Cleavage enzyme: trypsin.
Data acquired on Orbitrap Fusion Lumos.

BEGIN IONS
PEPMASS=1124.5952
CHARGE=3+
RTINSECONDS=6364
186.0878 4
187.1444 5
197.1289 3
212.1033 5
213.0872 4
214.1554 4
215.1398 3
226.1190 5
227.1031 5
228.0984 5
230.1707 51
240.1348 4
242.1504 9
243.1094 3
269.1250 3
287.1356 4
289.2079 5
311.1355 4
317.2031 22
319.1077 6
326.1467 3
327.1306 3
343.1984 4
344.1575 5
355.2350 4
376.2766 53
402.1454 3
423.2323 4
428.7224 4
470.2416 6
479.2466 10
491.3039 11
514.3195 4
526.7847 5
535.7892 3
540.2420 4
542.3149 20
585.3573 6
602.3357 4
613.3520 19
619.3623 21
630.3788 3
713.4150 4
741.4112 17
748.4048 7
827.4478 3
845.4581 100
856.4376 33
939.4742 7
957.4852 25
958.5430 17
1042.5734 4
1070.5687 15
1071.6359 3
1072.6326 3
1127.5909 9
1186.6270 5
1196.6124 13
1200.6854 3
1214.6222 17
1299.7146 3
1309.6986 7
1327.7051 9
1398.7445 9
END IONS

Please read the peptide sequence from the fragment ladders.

The neutral mass of the precursor (m/z 1124.5952, 3+) is 3370.764 Da.

y ions in order from the C-terminus, measured from water plus a proton (19.018):
y1 376.2766: +357.2588 = K(+229.16)
y2 491.3039: +115.0273 = D
y3 619.3623: +128.0584 = Q
y4 748.4048: +129.0425 = E
y5 845.4581: +97.0533 = P
y6 958.5430: +113.0849 = L/I
y7 1071.6359: +113.0929 = L/I
The whole peptide (MH+) lies 2300.14 above the last y ion, matching an open gap

b series from the N-terminal end, starting value H+ (1.007):
b1 317.2031: +316.1958 = S with the terminal +229.16
b3 542.3149: +225.1118 = possibly P + Q
b4 613.3520: +71.0371 = A
b5 741.4112: +128.0592 = Q
b6 856.4376: +115.0264 = D
b7 957.4852: +101.0476 = T
b8 1070.5687: +113.0835 = L/I
b9 1127.5909: +57.0222 = G
b10 1214.6222: +87.0313 = S
b11 1327.7051: +113.0829 = L/I
b12 1398.7445: +71.0394 = A

Across the two ladders, b 1398.7445 to the complement of y 1071.6359: 902.40 = an open gap

Partial sequence: [TMT6plex]-S{225.1118}AQDTLGSLA{902.40}LLPEQDK[TMT6plex]. L stands for leucine or isoleucine, which have the same mass.

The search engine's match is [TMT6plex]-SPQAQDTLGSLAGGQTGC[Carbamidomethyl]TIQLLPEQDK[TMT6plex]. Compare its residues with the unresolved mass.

225.1118 Da is PQ, whose residues add up to 225.111.
902.40 Da is GGQTGC[Carbamidomethyl]TIQ, whose residues add up to 902.392.
Its calculated mass is 3370.744 Da, and the precursor gives 3370.764.

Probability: 99%
Matched peaks: 376.2766 y1, 491.3039 y2, 619.3623 y3, 748.4048 y4, 845.4581 y5, 423.2323 y5++, 958.5430 y6, 1071.6359 y7, 317.2031 b1, 542.3149 b3, 613.3520 b4, 741.4112 b5, 856.4376 b6, 957.4852 b7, 1070.5687 b8, 1127.5909 b9, 1214.6222 b10, 1327.7051 b11, 1398.7445 b12, 602.3357 y3-NH3, 827.4478 y5-H2O, 939.4742 b7-H2O, 1196.6124 b10-H2O, 1309.6986 b11-H2O, 289.2079 a1, 514.3195 a3, 585.3573 a4, 713.4150 a5, 1042.5734 a8, 1186.6270 a10, 1299.7146 a11, 186.0878 GQ internal, 187.1444 TL-CO internal, 197.1289 TL-H2O internal, 214.1554 IQ-CO internal, 215.1398 TL internal, 226.1190 PQ internal, 227.1031 PE internal, 242.1504 IQ internal, 243.1094 GGQ internal, 269.1250 GQT-H2O internal, 287.1356 GQT internal, 319.1077 TGC[Carbamidomethyl] internal, 343.1984 TIQ internal, 344.1575 GGQT internal, 355.2350 IQL internal, 540.2420 PQAQD internal, 230.1707 cleaved tag, 1072.6326 y7 isotope